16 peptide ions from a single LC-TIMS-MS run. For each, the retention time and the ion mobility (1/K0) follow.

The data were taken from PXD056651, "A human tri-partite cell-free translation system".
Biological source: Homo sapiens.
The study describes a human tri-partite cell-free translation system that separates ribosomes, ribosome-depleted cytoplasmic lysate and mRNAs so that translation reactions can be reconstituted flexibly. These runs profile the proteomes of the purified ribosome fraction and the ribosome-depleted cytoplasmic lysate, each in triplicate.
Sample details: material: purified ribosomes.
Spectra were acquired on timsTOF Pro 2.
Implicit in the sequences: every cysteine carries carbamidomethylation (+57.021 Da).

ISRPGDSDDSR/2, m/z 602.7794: 9.6 min, 1/K0 0.880
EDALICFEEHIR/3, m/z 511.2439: 73.3 min, 1/K0 0.803
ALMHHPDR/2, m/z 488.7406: 8.9 min, 1/K0 0.810
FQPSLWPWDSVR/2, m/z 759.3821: 99.2 min, 1/K0 1.014
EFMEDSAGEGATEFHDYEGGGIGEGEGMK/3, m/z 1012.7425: 67.7 min, 1/K0 1.006
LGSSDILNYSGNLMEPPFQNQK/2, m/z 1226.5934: 94.1 min, 1/K0 1.232
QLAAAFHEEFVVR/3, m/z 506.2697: 65.3 min, 1/K0 0.873
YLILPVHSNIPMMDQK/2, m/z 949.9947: 84.1 min, 1/K0 1.137
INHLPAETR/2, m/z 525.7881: 17.7 min, 1/K0 0.854
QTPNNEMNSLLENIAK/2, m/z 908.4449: 85.2 min, 1/K0 1.136
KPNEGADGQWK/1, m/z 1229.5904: 11.7 min, 1/K0 1.533
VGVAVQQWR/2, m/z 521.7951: 47.1 min, 1/K0 0.841
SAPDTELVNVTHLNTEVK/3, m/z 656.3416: 66.5 min, 1/K0 0.913
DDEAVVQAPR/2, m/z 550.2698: 30.8 min, 1/K0 0.863
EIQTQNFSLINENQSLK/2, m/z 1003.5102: 72.1 min, 1/K0 1.144
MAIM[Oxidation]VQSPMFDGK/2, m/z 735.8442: 72.8 min, 1/K0 0.995